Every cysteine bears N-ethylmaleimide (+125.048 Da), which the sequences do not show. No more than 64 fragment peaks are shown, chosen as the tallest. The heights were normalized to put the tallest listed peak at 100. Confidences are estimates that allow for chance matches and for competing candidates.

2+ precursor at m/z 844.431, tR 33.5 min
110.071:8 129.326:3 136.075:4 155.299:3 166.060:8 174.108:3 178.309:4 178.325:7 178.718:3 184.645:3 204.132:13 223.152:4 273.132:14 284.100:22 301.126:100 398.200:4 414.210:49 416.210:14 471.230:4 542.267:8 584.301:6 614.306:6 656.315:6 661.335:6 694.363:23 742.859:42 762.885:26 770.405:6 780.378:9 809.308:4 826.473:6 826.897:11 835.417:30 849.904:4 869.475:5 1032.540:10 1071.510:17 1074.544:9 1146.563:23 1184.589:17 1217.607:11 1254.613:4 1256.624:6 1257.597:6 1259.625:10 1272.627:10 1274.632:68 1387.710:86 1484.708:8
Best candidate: YHLGANYVRPTPN[+0.9840]GK - 0.99
Formula: C76H114N22O22
Theoretical neutral mass: 1686.8478 Da
Explained intensity: 80%
Cleavages seen: 11 of 14
Neutral mass: 1686.847 Da
Stretches of unproven order: P10-T11, P12-N13, G14-K15
Assigned peaks: 110.071 -> imm. H, 136.075 -> imm. Y, 204.132 -> y2, 273.132 -> a2, 301.126 -> b2, 398.200 -> y4-H2O, 414.210 -> b3, 416.210 -> y4, 471.230 -> b4, 542.267 -> b5, 614.306 -> y6, 656.315 -> b6, 694.363 -> y13(2+), 742.859 -> b13(2+), 762.885 -> y14(2+), 770.405 -> y7, 835.417 -> prec-H2O(2+), 869.475 -> y8, 1032.540 -> y9, 1074.544 -> b9, 1146.563 -> y10, 1217.607 -> y11, 1254.613 -> b11-H2O, 1256.624 -> y12-H2O, 1257.597 -> y12-NH3, 1272.627 -> b11, 1274.632 -> y12, 1387.710 -> y13, 1484.708 -> b13

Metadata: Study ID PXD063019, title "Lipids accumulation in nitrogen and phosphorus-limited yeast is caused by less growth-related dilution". The study covers Yarrowia lipolytica and Rhodotorula toruloides. Sample conditions: strain: IFO0880; material: cells; method: label-free data-dependent acquisition, Orbitrap Fusion Lumos. Peptides were generated by digestion with trypsin. Fragmentation method: HCD.